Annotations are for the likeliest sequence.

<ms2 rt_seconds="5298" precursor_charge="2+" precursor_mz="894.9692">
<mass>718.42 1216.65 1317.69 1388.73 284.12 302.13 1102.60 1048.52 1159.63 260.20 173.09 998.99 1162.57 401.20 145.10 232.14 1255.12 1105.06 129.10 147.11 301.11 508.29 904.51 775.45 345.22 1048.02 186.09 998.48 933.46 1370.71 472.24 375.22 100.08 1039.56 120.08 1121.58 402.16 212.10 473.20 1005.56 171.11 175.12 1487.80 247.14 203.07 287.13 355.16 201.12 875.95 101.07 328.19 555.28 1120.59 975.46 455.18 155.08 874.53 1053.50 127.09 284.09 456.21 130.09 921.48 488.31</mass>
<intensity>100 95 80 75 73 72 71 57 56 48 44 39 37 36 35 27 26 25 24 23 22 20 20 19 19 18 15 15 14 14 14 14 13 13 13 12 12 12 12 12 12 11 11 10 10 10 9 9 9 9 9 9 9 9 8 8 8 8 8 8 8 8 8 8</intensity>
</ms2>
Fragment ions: [(718.42, "y(6)"), (1216.65, "y(11)"), (1317.69, "y(12)"), (1388.73, "y(13)"), (284.12, "b(3)-H2O"), (302.13, "b(3)"), (1102.60, "y(9)"), (1159.63, "y(10)"), (173.09, "int. AT"), (401.20, "b(4)"), (145.10, "int. AT-CO"), (232.14, "y(2)"), (508.29, "y(4)"), (904.51, "y(7)"), (345.22, "y(3)"), (1370.71, "y(13)-H2O"), (472.24, "b(5)"), (212.10, "int. GGP"), (1005.56, "y(8)"), (171.11, "int. VA"), (175.12, "y(1)"), (1487.80, "y(14)"), (203.07, "b(2)"), (287.13, "int. ATGG"), (555.28, "b(6)-H2O"), (155.08, "int. GP"), (1053.50, "b(11)-H2O"), (127.09, "int. GP-CO")]
Proposed sequence: DSVVATGGPTWPIYLGR 99%
Calculated mass: 1787.9206 Da; From protein: Peroxidase (AXG93_3698s1040, A0A176VXC1); Taxon: Marchantia polymorpha; Order not shown by the fragments: D1-S2, P12-I13

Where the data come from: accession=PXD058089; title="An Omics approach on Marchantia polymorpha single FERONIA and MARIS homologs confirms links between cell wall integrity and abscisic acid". The specimen is from Marchantia polymorpha. Thalli with rhizoids ground, urea/DTT extraction, chloroform-methanol precipitation, trypsin digest; pooled library SCX StageTip fractionation; EASY-nLC 1200 C18 nanoLC, Q Exactive Plus, data-dependent Top15 HCD. Experimental condition: run type: fraction series; material: thallus with rhizoids; pooled conditions: Tak-1, Tak-2, Mpfer-1, Mpmri-1; extract: strong cation exchange fractionation; fraction: SCX fraction 7. Proteolytic enzyme: trypsin. The mass spectrometer used was Q Exactive Plus, with HCD as the fragmentation method.